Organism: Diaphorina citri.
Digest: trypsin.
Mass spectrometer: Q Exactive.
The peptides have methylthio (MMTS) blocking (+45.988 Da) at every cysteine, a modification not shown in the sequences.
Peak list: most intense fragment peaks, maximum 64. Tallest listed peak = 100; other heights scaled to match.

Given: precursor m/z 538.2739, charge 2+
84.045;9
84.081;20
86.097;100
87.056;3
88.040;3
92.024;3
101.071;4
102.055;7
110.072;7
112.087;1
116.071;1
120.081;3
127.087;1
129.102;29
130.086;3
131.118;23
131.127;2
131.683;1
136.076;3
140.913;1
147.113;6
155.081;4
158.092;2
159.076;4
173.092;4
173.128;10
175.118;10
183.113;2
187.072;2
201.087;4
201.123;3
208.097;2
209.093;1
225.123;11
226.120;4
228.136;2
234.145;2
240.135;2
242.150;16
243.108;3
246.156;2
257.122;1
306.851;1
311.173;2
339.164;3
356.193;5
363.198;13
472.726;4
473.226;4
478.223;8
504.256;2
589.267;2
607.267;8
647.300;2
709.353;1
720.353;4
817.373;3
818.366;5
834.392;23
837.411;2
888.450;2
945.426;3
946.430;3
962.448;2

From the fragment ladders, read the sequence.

The precursor ion (m/z 538.2739, charge 2+) has a neutral mass of 1074.533 Da.

The y series goes from the C-terminus, and its starting value is water plus a proton (19.018):
y1 175.118: +156.100 = R
y3 363.198: +188.080 = perhaps G + M, or S + T (order unknown)
y4 478.223: +115.025 = D
y5 607.267: +129.044 = E
y6 720.353: +113.086 = L/I
y7 834.392: +114.039 = N
y8 962.448: +128.056 = Q
Going from the last y ion to the whole peptide (MH+): 113.09 = L/I

b series | from N-terminus | start H+ (1.007):
b2 242.150: +241.143 = perhaps L/I + Q (order unknown)
b3 356.193: +114.043 = N

These singly charged ions give only part of the sequence: LQNLED[188.080]R. L = Leu or Ile.

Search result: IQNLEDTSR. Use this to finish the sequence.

Gap 188.080 -> TS (188.080)
Its calculated mass is 1074.531 Da, and the precursor gives 1074.533.

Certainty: 99%
Identified fragments: {"86.097": "immonium L/I", "834.392": "y7", "242.150": "b2", "363.198": "y3", "225.123": "b2-NH3", "175.118": "y1", "84.045": "immonium E-H2O", "607.267": "y5", "478.223": "y4", "102.055": "immonium E", "356.193": "b3", "720.353": "y6", "101.071": "immonium Q", "473.226": "y8-H2O^2+ isotope", "472.726": "y8-H2O^2+", "817.373": "y7-NH3", "88.040": "immonium D", "946.430": "y8-NH3 isotope", "87.056": "immonium N", "945.426": "y8-NH3", "243.108": "internal-QN", "339.164": "b3-NH3", "158.092": "y1-NH3", "228.136": "internal-NL", "962.448": "y8", "112.087": "immonium R-NH3"}